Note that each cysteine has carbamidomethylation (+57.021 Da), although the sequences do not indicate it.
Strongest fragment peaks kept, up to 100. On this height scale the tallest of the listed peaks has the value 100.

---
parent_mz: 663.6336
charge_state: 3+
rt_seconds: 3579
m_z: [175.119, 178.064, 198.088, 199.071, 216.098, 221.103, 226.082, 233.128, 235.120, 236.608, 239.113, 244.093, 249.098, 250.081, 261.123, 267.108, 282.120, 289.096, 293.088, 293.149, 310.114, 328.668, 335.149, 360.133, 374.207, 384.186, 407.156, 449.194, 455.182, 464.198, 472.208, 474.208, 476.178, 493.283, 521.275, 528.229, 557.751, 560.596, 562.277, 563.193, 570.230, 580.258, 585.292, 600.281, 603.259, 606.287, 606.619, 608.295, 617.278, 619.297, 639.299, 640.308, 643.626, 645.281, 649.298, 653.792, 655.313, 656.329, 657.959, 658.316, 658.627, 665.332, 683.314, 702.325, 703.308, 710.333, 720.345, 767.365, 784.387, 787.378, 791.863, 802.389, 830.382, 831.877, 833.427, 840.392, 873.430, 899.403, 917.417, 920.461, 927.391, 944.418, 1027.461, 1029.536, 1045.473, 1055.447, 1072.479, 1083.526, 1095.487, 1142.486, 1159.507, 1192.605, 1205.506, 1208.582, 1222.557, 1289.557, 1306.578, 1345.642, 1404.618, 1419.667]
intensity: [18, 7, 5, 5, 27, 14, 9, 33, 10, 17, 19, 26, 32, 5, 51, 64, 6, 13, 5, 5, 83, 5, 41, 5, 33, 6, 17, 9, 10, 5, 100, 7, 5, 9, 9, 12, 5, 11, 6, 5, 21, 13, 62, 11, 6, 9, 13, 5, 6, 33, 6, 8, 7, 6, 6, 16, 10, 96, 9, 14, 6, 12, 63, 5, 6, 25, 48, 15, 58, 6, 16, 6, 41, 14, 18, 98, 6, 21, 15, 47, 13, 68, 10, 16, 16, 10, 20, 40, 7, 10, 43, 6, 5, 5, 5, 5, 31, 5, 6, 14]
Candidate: [Carbamyl]-EHPYLFSQCQAIHCR
Chance of being right: 99%
Modifications: carbamylation on the N-terminus | Elemental formula: C85H125N27O25S2 | Monoisotopic mass: 1987.8781 Da | Explained intensity: 70% | Backbone bonds with an ion: 14 of 14 | From protein: Leukotriene A-4 hydrolase (LTA4H, P09960)
Peak annotations:
y3: 472.208
y13^2: 840.392
y5: 656.329
b2: 310.114
y7: 944.418
b5: 683.314
y4: 585.292
y6: 784.387
int(PY): 261.123
y9: 1159.507
b6: 830.382
y2: 335.149
int(PYL): 374.207
int(PY-CO): 233.128
y10: 1306.578
int(SQ): 216.098
y11^2: 710.333
b4: 570.230
b7-H2O: 899.403
y8: 1072.479
y1: 175.119
y3^2: 236.608
y10^2: 653.792
y12^2: 791.863
b8: 1045.473
b7: 917.417
y6-NH3: 767.365
y11: 1419.667
y13-NH3^2: 831.877
y9^2: 580.258
y14^3 iso1: 606.619
int(QC): 289.096
y7-NH3: 927.391
y8-NH3^2: 528.229
y13^3: 560.596
int(HP): 235.120
y3-NH3: 455.182
y9-NH3: 1142.486
y8-NH3: 1055.447
b8-H2O: 1027.461
y14^3: 606.287
int(PYLF): 521.275
parent-NH3^3: 657.959
y6-NH3^2: 384.186
y5-NH3: 639.299
a6: 802.389
a2: 282.120
b9^2: 603.259
y10-NH3^2: 645.281
y7-NH3^2: 464.198
b9: 1205.506
int(SQ-H2O): 198.088
y10-NH3: 1289.557
int(CQA): 360.133
y5^2: 328.668
y4^2: 293.149

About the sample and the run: Sample origin: Homo sapiens. Digestion: trypsin. Fragmentation: HCD.